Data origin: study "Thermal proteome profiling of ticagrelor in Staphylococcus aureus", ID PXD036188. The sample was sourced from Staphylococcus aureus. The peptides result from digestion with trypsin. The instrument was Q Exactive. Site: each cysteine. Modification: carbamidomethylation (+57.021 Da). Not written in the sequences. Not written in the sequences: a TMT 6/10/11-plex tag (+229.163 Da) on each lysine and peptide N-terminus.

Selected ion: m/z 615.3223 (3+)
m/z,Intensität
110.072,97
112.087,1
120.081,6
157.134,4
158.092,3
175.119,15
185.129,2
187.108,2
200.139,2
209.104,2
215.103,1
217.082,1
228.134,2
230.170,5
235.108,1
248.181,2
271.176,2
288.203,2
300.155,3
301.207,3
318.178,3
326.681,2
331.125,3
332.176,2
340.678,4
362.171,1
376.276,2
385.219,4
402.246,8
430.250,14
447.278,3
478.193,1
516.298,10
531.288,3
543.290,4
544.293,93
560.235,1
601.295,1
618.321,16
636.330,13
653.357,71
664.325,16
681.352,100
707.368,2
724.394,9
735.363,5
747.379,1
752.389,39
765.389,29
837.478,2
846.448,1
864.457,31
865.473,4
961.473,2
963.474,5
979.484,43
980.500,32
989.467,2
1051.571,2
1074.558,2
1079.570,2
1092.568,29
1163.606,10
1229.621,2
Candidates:
  AENHAIDVFSENLR (confidence 99%)
Formula: C77[13C]4H127N22[15N]O26
Precursor error: +1.3 ppm
Bonds covered: 13 of 13
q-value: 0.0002
Fragment matches: [(681.352, "b4"), (110.072, "imm(H)"), (544.293, "b3"), (653.357, "a4"), (979.484, "y8"), (752.389, "b5"), (980.500, "b7"), (864.457, "y7"), (1092.568, "y9"), (765.389, "y6"), (618.321, "y5"), (664.325, "b4-17"), (175.119, "y1"), (430.250, "b2"), (1163.606, "y10"), (516.298, "a3"), (724.394, "a5"), (402.246, "y3"), (120.081, "imm(F)"), (230.170, "tag ion"), (735.363, "b5-17"), (963.474, "b7-17"), (385.219, "y3-17"), (157.134, "internal AI-28"), (865.473, "b6"), (531.288, "y4"), (158.092, "y1-17"), (300.155, "internal AID"), (331.125, "internal SEN"), (301.207, "b1"), (288.203, "y2"), (837.478, "a6"), (332.176, "b4-18(2+)"), (1079.570, "b8"), (200.139, "internal NL-28"), (1051.571, "a8"), (271.176, "y2-17"), (961.473, "y8-18"), (228.134, "internal NL"), (187.108, "internal DV-28"), (185.129, "internal AI"), (1074.558, "y9-18"), (209.104, "internal HA"), (217.082, "internal SE"), (601.295, "y5-17"), (112.087, "imm(R-17)"), (478.193, "internal FSEN"), (362.171, "internal DVF"), (235.108, "internal FS"), (215.103, "internal DV"), (846.448, "y7-18"), (747.379, "y6-18")]